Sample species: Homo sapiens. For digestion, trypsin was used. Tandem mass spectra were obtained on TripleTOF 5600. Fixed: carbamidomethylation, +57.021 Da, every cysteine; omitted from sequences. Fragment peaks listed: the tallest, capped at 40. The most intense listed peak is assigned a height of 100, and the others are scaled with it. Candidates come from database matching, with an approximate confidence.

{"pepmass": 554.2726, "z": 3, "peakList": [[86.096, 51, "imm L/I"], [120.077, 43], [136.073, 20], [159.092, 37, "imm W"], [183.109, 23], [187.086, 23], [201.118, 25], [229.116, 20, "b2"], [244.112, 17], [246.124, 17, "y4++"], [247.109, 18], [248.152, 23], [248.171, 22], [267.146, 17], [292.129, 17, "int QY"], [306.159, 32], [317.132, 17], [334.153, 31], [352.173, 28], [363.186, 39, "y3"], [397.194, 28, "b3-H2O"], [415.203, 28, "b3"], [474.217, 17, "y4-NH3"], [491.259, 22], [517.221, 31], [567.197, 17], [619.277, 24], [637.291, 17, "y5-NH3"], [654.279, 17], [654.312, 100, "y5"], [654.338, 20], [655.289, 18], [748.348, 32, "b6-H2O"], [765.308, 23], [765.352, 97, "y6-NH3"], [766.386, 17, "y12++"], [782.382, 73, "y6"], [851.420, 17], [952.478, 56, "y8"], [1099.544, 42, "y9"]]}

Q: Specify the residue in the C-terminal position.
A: The residue is lysine (K).

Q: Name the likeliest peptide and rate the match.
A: {"EVWFFGLQYQDTK": "99%"}

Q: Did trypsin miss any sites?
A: There are none.

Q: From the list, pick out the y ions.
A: y3, y4, y5, y6, y8, y9 and y12.

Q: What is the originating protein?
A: Moesin (MSN, P26038), residues 41 to 53.

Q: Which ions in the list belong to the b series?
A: b2 and b3.